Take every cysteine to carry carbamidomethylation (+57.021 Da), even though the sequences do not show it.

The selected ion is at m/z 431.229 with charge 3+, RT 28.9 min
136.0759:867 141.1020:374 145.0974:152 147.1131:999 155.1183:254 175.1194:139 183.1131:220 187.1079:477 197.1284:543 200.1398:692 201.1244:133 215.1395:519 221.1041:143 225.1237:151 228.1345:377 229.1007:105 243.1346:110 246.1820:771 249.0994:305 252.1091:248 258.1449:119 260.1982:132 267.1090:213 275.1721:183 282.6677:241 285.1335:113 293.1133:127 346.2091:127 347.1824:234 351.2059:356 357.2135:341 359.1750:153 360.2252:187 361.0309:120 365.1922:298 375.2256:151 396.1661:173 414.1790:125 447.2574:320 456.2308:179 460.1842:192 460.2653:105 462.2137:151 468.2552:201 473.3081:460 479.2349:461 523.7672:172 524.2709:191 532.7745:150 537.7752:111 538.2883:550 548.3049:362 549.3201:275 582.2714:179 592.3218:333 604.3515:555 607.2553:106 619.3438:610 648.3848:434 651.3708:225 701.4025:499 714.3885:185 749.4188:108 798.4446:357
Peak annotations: y1 +K 147.1131, y2 +V 246.1820, y3 +E 375.2256, y4 +Y 538.2883, y5 +L 651.3708, y6 +F 798.4446, y7 2+ +H 468.2552, y8 2+ +E 532.7745, b2 +NI 228.1345, y3-H2O 357.2135, y8-H2O 2+ 523.7672, a2 200.1398, int EHF-H2O 396.1661, int EHF 414.1790, imm(Y) 136.0759, y8-H2O 2+ M+1 524.2709
Sequence: NIEHFLYEVK
P(correct): 0.99
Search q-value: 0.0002
Probable co-eluting peptide: NLHNLPMLNVK, 3+, precursor 431.58. Ions: y3 360.2252, b3 365.1922, y4 473.3081, b4 479.2349, b5 592.3218, y5 604.3515, y6 701.4025

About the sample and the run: Conditions of this sample: organism: Plasmodium falciparum; strain: NF54; extract: streptavidin pull-down of biotinylated proteins; method: nanoLC-MS/MS Orbitrap Exploris 480 DDA positive mode. Digestion protease: trypsin. Fragmentation method: HCD.